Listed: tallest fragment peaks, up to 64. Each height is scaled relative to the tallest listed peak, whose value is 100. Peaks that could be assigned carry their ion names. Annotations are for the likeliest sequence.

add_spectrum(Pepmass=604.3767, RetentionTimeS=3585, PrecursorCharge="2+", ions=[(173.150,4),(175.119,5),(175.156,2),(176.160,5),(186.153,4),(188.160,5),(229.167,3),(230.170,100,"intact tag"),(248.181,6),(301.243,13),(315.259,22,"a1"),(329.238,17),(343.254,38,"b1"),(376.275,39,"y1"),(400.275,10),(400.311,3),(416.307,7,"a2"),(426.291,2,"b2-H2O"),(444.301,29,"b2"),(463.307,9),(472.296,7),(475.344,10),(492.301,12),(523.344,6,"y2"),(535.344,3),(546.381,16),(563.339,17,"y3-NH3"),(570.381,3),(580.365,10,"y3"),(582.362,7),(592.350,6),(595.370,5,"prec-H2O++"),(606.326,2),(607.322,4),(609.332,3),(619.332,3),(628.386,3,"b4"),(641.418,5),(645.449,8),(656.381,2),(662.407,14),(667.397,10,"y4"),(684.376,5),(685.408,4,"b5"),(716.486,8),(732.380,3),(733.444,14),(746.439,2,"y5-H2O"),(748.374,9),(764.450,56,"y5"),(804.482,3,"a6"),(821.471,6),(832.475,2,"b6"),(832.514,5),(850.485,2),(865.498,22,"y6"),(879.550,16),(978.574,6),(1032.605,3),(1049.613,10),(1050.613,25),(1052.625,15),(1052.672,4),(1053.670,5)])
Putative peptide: [TMT6plex]-LTPSGFK[TMT6plex] [99%]
PTMs: a TMT 6/10/11-plex tag on the N-terminus and a TMT 6/10/11-plex tag on K7 | Monoisotopic mass: 1206.7378 Da | Precursor error: +0.9 ppm | Explained intensity: 54% | Species: Drosophila melanogaster | Stretches of unproven order: none

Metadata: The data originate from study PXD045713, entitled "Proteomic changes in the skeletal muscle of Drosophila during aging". The material is from Drosophila melanogaster. The sample: run type: fraction series; strain: w1118; material: thorax (skeletal muscle), male; mixed conditions: age 1 week and 8 weeks; fraction: 10. Proteins were proteolysed with trypsin. Data were collected with HCD fragmentation on Orbitrap Fusion.